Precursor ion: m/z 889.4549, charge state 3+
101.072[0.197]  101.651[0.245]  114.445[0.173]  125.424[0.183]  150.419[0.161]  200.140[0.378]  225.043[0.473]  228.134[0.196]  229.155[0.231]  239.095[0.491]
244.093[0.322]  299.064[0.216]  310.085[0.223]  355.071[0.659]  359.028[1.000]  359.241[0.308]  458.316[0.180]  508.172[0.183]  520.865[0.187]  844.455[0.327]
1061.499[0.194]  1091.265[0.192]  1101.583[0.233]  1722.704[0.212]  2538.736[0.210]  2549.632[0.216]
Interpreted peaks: 359.241 is y3 +GLR[Methyl] | 458.316 is y4 +V | 844.455 is y7 +QEE | 1101.583 is y10 +GTV | 228.134 is b2 +NL | 200.140 is a2 | 101.072 is Q immonium
Match: NLQNTDHPNIVYGVGTVQEEVGLR[Methyl], long shot, 30%
Precursor neutral mass: 2665.343 Da

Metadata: The biological source of the sample is Bacillus subtilis subsp. subtilis str. 168. Recorded for this sample: strain: 168. The protease used was trypsin. For these measurements the instrument was Q Exactive.